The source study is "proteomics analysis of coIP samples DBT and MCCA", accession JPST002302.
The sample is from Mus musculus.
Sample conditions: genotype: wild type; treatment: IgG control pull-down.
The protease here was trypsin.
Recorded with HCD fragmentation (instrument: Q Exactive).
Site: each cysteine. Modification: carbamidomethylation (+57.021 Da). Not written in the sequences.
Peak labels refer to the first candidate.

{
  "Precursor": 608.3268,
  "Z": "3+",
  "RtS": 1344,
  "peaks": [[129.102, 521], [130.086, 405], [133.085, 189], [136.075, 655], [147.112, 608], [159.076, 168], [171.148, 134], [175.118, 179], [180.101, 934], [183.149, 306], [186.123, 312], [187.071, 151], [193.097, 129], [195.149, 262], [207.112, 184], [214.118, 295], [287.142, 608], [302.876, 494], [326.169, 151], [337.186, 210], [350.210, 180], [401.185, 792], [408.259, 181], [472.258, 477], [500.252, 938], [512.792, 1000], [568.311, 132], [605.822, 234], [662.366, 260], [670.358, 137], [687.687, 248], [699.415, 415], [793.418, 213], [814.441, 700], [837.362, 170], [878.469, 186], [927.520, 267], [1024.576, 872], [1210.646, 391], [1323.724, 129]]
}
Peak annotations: {"y1-18": 129.102, "y1-17": 130.086, "y1": 147.112, "int GE-28": 159.076, "int NV-28": 186.123, "int GE": 187.071, "int NV": 214.118, "b2": 287.142, "int PID": 326.169, "y6^2": 350.210, "b3": 401.185, "a4": 472.258, "b4": 500.252, "y9^2": 512.792, "y10-18^2": 568.311, "y11^2": 605.822, "y12^2": 662.366, "b6": 670.358, "y6": 699.415, "y7": 814.441, "y8": 927.520, "y9": 1024.576, "y11": 1210.646, "y12": 1323.724}
Sequences that fit:
1. [Acetyl]-IMNVIGEPIDERGPIK, probability 0.90
Calculated monoisotopic mass: 1821.9659 Da
Mass error: -4.0 ppm
Intensity explained: 68%
Bonds covered: 10 of 15
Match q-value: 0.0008
Protein: ATP synthase F(1) complex catalytic subunit beta, mitochondrial (Atp5f1b, P56480)
Taxon: Mus musculus
Measured neutral mass: 1821.959 Da